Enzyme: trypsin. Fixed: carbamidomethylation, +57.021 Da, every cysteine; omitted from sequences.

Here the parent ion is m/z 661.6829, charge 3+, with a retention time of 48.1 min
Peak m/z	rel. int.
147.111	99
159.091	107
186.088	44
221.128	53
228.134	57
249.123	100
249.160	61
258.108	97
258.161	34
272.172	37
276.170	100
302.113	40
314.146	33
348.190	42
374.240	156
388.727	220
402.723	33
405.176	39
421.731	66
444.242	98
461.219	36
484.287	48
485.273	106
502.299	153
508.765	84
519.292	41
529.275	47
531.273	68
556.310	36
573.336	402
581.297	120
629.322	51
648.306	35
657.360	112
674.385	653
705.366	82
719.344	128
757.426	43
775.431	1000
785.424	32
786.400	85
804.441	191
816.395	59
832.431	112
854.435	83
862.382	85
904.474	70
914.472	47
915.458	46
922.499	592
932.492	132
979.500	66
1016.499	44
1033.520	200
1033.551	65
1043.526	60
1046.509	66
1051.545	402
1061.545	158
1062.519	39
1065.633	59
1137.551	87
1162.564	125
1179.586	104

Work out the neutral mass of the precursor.
1982.027 Da, i.e. (m/z − 1.00728) × 3.

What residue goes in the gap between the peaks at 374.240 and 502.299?
The step is 128.059; glutamine (Q) has residue mass 128.059 and matches it.

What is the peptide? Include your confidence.
1. FKKDWVQEFTTAQNLK | 0.99

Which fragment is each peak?
y1 (147.111), Imm-W (159.091), int. FT-CO (221.128), int. VQ (228.134), int. FT (249.123), int. QE (258.108), b2-H2O (258.161), b2 (276.170), int. DW (302.113), int. AQN (314.146), y3 (374.240), b6²⁺ (402.723), int. QEF (405.176), y4-H2O (484.287), y4-NH3 (485.273), y4 (502.299), b4 (519.292), int. KDWV (529.275), b8²⁺ (531.273), y5-NH3 (556.310), y5 (573.336), y10-H2O²⁺ (581.297), y6-NH3 (657.360), y6 (674.385), b5 (705.366), y7-H2O (757.426), y7 (775.431), b6 (804.441), y14²⁺ (854.435), y8 (922.499), b7 (932.492), y9-H2O (1033.520), a8 (1033.551), b8-H2O (1043.526), y9 (1051.545), b8 (1061.545), y10-NH3 (1162.564), y10 (1179.586)
Looks chimeric with: GQGTFIAFDNPR, 2+, precursor 661.83. Ions: b2 (186.088), y2 (272.172), y5 (648.306), y6 (719.344), y7 (832.431), y8 (979.500)